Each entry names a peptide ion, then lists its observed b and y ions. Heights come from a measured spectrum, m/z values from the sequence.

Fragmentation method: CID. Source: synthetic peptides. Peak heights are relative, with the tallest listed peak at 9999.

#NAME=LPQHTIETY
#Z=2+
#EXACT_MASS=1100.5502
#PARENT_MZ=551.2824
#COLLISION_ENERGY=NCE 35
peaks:
182.081|3276 = y1;
211.144|133 = b2;
283.129|6088 = y2;
289.158|48 = b5(2+);
345.700|176 = b6(2+);
382.185|120 = y6(2+);
410.222|880 = b7(2+);
412.171|1249 = y3;
460.745|7597 = b8(2+);
476.262|1196 = b4;
494.740|3134 = y8(2+);
525.255|451 = y4;
577.309|1199 = b5;
626.303|294 = y5;
690.393|4672 = b6;
763.362|401 = y6;
819.436|9999 = b7;
891.421|326 = y7;
920.484|4697 = b8;
988.473|363 = y8
END

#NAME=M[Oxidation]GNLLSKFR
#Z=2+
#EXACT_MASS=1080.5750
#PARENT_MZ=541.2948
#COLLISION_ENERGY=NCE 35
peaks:
175.119|1399 = y1;
205.064|1905 = b2;
269.161|50 = y4(2+);
319.107|2452 = b3;
322.187|4001 = y2;
382.245|483 = y6(2+);
432.191|3056 = b4;
439.266|1667 = y7(2+);
450.282|2593 = y3;
454.239|288 = b8(2+);
467.777|1151 = y8(2+);
537.314|3042 = y4;
545.275|147 = b5;
632.307|673 = b6;
650.398|9999 = y5;
760.402|371 = b7;
763.482|4333 = y6;
877.525|1329 = y7;
907.471|1166 = b8;
934.547|979 = y8
END

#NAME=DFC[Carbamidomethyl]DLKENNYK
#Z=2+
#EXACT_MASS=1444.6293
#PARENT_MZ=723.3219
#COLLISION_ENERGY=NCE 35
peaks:
263.103|628 = b2;
310.176|646 = y2;
390.173|126 = b6(2+);
423.133|1223 = b3;
424.219|735 = y3;
454.695|274 = b7(2+);
454.745|274 = y7(2+);
511.716|83 = b8(2+);
512.259|161 = y8(2+);
538.160|4050 = b4;
538.262|4050 = y4;
568.737|285 = b9(2+);
592.274|5507 = y9(2+);
650.269|815 = b10(2+);
651.244|1537 = b5;
665.808|9999 = y10(2+);
667.305|3935 = y5;
779.339|257 = b6;
795.400|3877 = y6;
908.382|4602 = b7;
908.484|4602 = y7;
1022.425|552 = b8;
1023.511|2968 = y8;
1136.468|948 = b9;
1183.541|975 = y9;
1299.531|630 = b10
END

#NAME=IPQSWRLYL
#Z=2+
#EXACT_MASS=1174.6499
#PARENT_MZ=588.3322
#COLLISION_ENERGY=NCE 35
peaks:
211.144|149 = b2;
282.679|5 = y4(2+);
295.165|243 = y2;
339.203|115 = b3;
384.711|115 = b6(2+);
408.249|95 = y3;
419.235|12 = y6(2+);
426.235|96 = b4;
441.253|192 = b7(2+);
483.264|306 = y7(2+);
522.785|2385 = b8(2+);
531.790|9999 = y8(2+);
564.350|260 = y4;
612.314|33 = b5;
750.430|401 = y5;
768.415|269 = b6;
837.462|1147 = y6;
881.499|360 = b7;
965.520|928 = y7;
1044.562|124 = b8;
1062.573|316 = y8
END

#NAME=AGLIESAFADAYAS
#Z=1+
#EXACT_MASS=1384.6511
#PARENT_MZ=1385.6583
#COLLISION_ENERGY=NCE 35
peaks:
411.187|18 = y4;
484.277|158 = b5;
526.214|26 = y5;
571.309|130 = b6;
597.251|86 = y6;
642.346|489 = b7;
744.320|427 = y7;
789.414|972 = b8;
815.357|353 = y8;
860.451|1146 = b9;
902.389|241 = y9;
975.478|2250 = b10;
1031.432|223 = y10;
1046.515|4470 = b11;
1144.516|102 = y11;
1209.579|9999 = b12;
1257.600|33 = y12;
1280.616|9174 = b13;
1314.621|17 = y13
END

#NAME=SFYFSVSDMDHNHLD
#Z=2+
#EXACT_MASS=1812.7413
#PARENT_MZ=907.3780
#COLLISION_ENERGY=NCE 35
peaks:
384.188|429 = y3;
398.171|1961 = b3;
441.182|389 = y7(2+);
498.231|994 = y4;
498.696|994 = y8(2+);
542.212|1904 = y9(2+);
545.239|699 = b4;
632.271|1072 = b5;
635.262|3098 = y11(2+);
635.290|3098 = y5;
708.796|3159 = y12(2+);
715.788|1282 = b12(2+);
731.340|1759 = b6;
750.317|3381 = y6;
784.317|8900 = b13(2+);
790.328|7948 = y13(2+);
818.372|7411 = b7;
840.859|8466 = b14(2+);
881.357|5209 = y7;
933.399|3667 = b8;
996.384|4255 = y8;
1064.439|554 = b9;
1083.416|9999 = y9;
1179.466|1590 = b10;
1182.484|4855 = y10;
1269.516|5644 = y11;
1316.525|776 = b11;
1416.585|1820 = y12;
1430.568|1037 = b12;
1567.627|646 = b13;
1579.648|158 = y13
END